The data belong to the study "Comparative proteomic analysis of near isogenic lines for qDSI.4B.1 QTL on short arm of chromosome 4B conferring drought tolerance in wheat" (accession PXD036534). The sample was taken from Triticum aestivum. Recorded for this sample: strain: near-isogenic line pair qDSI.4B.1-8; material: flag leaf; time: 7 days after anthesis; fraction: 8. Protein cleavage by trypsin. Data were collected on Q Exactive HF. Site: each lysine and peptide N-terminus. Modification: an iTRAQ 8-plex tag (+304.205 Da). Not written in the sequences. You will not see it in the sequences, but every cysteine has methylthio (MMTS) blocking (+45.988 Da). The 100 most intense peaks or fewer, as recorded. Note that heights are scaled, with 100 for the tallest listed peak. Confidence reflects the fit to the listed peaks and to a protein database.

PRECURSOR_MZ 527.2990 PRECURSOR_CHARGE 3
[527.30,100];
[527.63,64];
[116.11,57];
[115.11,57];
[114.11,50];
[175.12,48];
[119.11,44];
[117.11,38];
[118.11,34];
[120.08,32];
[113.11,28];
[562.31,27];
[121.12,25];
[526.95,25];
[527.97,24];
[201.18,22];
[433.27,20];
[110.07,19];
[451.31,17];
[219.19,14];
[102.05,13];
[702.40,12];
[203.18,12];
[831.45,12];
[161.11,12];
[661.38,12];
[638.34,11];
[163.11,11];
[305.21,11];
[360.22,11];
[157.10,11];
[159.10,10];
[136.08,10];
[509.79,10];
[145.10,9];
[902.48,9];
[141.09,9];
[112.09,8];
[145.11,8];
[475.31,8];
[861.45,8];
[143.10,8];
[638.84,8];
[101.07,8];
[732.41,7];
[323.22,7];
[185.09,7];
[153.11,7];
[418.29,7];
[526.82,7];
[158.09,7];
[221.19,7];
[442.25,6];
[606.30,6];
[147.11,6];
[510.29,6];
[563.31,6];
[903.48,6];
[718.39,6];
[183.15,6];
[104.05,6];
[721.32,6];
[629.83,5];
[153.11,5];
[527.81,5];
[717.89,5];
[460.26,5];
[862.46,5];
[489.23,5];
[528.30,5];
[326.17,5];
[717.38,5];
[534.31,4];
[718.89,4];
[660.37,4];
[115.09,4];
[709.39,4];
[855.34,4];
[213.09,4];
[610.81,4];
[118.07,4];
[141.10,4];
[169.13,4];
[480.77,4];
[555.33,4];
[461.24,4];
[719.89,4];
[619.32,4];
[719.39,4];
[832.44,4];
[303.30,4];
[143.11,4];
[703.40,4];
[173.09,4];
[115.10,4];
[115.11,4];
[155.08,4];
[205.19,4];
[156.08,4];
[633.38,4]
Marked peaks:
y1+ +R: 175.12
y5++: 360.22
y7++ +AE: 460.26
y8++ +V: 509.79
b1+ +Q: 433.27
b2+ +E: 562.31
b3+ +V: 661.38
b4+ +A: 732.41
b5+ +E: 861.45
y1-NH3+: 158.09
y3-NH3+: 442.25
y4-NH3+: 555.33
y5-NH3+: 702.40
y6-NH3+: 831.45
y7-NH3+: 902.48
a2+: 534.31
a3+: 633.38
precursor+++: 527.30
internal-AEFI: 461.24
Q immonium: 101.07
E immonium: 102.05
R-NH3 immonium: 112.09
reporter ion: 113.11
reporter ion: 114.11
reporter ion: 115.10
reporter ion: 115.11
reporter ion: 115.11
reporter ion: 116.11
reporter ion: 117.11
reporter ion: 118.11
reporter ion: 119.11
reporter ion: 121.12
y8++ isotope: 510.29
precursor+++ isotope: 527.63
precursor+++ 2nd isotope: 527.97
precursor+++ 3rd isotope: 528.30
b2+ isotope: 563.31
y5-NH3+ isotope: 703.40
b5+ isotope: 862.46
y7-NH3+ isotope: 903.48
Sequence: QEVAEFIQRR (very strong, 99%)
PTMs: only the fixed ones | Chemical formula: C62[13C]7H114N21[15N]O20 | Precursor error: -2.1 ppm | Explained intensity: 63% | Backbone bonds with an ion: 6 of 9 | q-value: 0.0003 | Measured neutral mass: 1578.875 Da